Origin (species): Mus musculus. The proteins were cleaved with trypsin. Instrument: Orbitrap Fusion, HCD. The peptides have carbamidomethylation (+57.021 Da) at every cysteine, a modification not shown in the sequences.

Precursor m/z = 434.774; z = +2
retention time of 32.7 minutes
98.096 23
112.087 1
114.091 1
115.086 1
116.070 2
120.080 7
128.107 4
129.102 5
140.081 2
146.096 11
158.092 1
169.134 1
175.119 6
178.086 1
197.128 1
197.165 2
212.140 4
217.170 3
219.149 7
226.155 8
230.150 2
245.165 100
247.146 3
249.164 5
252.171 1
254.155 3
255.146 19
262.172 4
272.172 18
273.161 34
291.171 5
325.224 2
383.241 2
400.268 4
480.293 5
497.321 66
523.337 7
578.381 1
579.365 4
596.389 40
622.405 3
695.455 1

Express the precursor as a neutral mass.
Neutral mass = 2 × (m/z − 1.00728) = 867.533 Da.

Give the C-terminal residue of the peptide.
That is arginine (R).

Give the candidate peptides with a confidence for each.
(+26.02)-FVVPKPR [probable, 85%]

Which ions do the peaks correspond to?
112.087 imm(R-17)
120.080 imm(F)
146.096 a1
158.092 y1-17
169.134 internal VP-28
175.119 y1
197.128 internal VP
226.155 internal PK
245.165 a2
249.164 y4(2+)
272.172 y2
273.161 b2
325.224 internal VPK
383.241 y3-17
400.268 y3
480.293 y4-17
497.321 y4
579.365 b5-18
596.389 y5
695.455 y6

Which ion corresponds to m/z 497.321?
The ion y4 gives the peak at m/z 497.321; it corresponds to the last 4 residues (PKPR), charge 1+.

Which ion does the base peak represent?
The annotation at m/z 245.165 is a2, which stands for the first 2 residues (FV), charge 1+, minus CO.

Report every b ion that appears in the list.
b2.

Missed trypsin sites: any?
No missed cleavages.